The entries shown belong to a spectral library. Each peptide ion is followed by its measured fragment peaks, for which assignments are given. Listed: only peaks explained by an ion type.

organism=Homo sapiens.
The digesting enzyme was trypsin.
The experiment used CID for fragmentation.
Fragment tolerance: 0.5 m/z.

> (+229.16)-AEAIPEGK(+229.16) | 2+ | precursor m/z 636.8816
301.08	4	b1
358.25	2	y1-18
376.25	5	y1
430.19	13	b2
433.19	22	y2
434.07	3	y2 isotope
473.16	4	a3
501.19	36	b3
502.13	7	b3 isotope
562.20	2	y3
586.30	9	a4
614.22	67	b4
615.20	9	b4 isotope
627.95	19	precursor-18^2+
659.36	100	y4
772.28	9	y5
773.46	2	y5 isotope
840.26	11	b6
841.36	2	b6 isotope
843.43	9	y6
844.52	1	y6 isotope
972.44	5	y7
973.41	2	y7 isotope
ID confidence: almost certain, 99%

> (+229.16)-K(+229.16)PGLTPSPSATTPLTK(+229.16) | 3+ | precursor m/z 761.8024
376.20	12	y1
377.08	4	y1 isotope
477.27	13	y2
478.48	24	b5^2+
570.62	31	b7^2+
573.06	11	y9^2+
587.37	21	b1
588.29	7	b1 isotope
590.27	6	y3
662.77	9	b9^2+
665.04	13	y11^2+
684.23	4	b2
687.35	100	y4
688.40	55	y4 isotope
697.76	11	b10^2+
715.28	4	y12^2+
739.43	14	b11-18^2+
748.67	23	b11^2+
788.34	13	y5
790.06	48	b12-18^2+
799.36	47	b12^2+
849.32	12	y15^2+
854.43	5	b4
889.36	14	y6
955.43	20	b5
956.58	13	b5 isotope
1052.45	20	b6
1139.62	7	b7
1144.54	6	y9
ID confidence: almost certain, 99%

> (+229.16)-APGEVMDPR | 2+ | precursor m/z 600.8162
254.12	2	y2-18
272.14	72	y2
301.18	1	b1
584.18	1	b4
929.48	100	b7
ID confidence: almost certain, 99%

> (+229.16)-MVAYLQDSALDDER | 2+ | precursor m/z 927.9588
304.14	39	y2
361.21	23	b1
419.08	26	y3
460.25	26	b2
531.27	34	b3
647.17	13	y5
689.25	46	y12-18^2+
694.25	45	b4
718.30	13	y6
805.32	100	y7
806.36	18	y7 isotope
807.37	34	b5
918.95	51	precursor-18^2+
935.49	17	b6
1050.44	90	b7
1051.53	19	b7 isotope
1137.57	10	b8
1161.50	27	y10
1321.58	15	b10
1324.58	26	y11
1325.72	14	y11 isotope
1395.59	32	y12
1396.64	10	y12 isotope
1436.66	24	b11
1437.81	12	b11 isotope
1551.80	58	b12
1552.78	24	b12 isotope
1680.80	15	b13
ID confidence: almost certain, 99%

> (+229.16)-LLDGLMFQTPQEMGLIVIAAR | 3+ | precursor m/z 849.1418
430.27	35	y4
529.24	39	y5
530.28	10	y5 isotope
642.34	19	y6
649.70	100	y12^2+
700.23	43	y13^2+
741.37	22	b5
742.34	9	b5 isotope
764.30	10	y14^2+
802.17	24	b12^2+
812.42	35	y8
837.74	78	y15^2+
867.65	11	b13^2+
872.35	38	b6
873.38	25	b6 isotope
896.34	20	b14^2+
943.49	15	y9
952.87	38	b15^2+
1009.15	32	b16^2+
1019.49	17	b7
1147.46	20	b8
1200.72	9	y11
1248.56	32	b9
1297.69	29	y12
ID confidence: almost certain, 99%

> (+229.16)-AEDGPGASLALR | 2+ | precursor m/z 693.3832
402.21	4	a2
430.19	10	b2
545.20	100	b3
546.21	10	b3 isotope
574.23	4	a4
602.26	8	b4
603.14	4	b4 isotope
669.26	4	y7-18
671.36	18	a5
681.37	6	b5-18
684.42	74	precursor-18^2+
756.34	4	b6
827.30	5	b7
841.35	94	y9
842.33	19	y9 isotope
896.31	5	b8-18
956.37	8	y10
1027.35	3	b9
1085.42	5	y11
1098.64	9	b10
ID confidence: almost certain, 99%